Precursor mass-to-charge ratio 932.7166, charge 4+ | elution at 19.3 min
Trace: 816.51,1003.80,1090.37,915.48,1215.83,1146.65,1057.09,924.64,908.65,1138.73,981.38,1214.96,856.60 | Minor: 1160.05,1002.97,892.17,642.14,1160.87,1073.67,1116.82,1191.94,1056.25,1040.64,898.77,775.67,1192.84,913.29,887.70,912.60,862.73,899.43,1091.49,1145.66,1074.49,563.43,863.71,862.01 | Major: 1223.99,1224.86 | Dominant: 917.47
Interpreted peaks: 563.43 y4, 1091.49 y9, 775.67 y13²⁺, 981.38 y17²⁺, 1223.99 y21²⁺, 862.01 y22³⁺, 1145.66 b10, 642.14 b11²⁺, 1090.37 b19²⁺, 1073.67 y9-H2O or y28³⁺, 1146.65 b10+i
ID: HNMKVLPGMHHPIQM(+15.99)KPADSEKNNAVEDRKLF
Conf.: 75%
Not ruled out: HNMKVLPGM(+15.99)HHPIQMKPADSEKNNAVEDRKLF, 5%; HNM(+15.99)KVLPGMHHPIQMKPADSEKNNAVEDRKLF, 5%
Organism: Homo sapiens
Measured neutral mass: 3726.837 Da

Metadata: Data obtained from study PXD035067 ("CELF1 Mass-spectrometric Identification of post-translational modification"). The biological material was derived from Homo sapiens. Sample conditions: strain: MCF-10A; material: cells, GFP-CELF1 immunoprecipitate gel band; genotype: overexpression of GFP-tagged wild-type CELF1; extract: chymotrypsin digest. Protein digestion was performed with chymotrypsin. These are CID spectra acquired on Orbitrap Fusion Lumos. Fragment tolerance: 0.5 m/z.